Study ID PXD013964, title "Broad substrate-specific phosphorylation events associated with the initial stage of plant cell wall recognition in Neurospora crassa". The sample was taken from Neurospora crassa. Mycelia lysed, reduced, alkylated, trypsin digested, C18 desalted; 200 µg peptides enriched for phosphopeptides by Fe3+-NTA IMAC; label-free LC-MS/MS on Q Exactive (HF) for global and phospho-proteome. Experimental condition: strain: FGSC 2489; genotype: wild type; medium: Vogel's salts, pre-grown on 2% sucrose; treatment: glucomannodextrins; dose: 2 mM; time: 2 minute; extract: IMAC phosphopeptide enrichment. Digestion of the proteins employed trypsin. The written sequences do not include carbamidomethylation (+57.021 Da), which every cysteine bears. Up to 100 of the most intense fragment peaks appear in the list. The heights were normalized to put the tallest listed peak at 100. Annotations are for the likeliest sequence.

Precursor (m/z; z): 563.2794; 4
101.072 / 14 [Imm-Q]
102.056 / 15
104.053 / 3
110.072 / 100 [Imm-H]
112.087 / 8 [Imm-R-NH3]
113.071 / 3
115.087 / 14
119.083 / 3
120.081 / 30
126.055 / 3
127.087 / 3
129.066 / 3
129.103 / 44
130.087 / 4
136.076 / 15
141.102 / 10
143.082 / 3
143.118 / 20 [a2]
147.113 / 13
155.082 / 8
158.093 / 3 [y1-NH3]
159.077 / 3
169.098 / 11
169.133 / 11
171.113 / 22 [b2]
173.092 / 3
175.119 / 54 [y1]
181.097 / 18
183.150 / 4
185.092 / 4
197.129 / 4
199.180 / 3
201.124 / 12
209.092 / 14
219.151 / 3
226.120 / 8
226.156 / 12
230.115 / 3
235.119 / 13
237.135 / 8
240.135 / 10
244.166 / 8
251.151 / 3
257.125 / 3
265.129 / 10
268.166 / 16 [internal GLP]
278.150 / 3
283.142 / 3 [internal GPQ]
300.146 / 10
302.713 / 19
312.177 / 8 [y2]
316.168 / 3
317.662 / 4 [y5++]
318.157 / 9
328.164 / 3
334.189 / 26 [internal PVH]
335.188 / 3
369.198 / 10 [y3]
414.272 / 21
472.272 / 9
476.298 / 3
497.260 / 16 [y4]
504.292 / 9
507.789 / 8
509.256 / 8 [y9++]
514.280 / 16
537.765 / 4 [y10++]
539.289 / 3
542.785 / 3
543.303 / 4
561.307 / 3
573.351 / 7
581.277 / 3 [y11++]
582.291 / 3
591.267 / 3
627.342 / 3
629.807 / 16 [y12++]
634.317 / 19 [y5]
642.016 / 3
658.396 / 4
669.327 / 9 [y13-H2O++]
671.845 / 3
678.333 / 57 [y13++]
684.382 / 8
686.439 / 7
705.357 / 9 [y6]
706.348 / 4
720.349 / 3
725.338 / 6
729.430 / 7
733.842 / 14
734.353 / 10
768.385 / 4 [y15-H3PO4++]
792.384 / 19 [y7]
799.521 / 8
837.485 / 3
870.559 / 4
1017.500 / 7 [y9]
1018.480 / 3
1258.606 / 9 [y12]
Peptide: IGLPVHPT(ph)PPSGPQSAHQGHR
Posterior probability: 99%
Alternatives: none
Formula: C95H149N32O30P
Error: +1.3 ppm
Explained intensity: 45%
Bonds covered: 13 of 20
Protein match: Topisomerase II associated protein (NCU06540, Q7S9I6)
Protein positions: 302-322
Organism: Neurospora crassa
Neutral mass: 2249.088 Da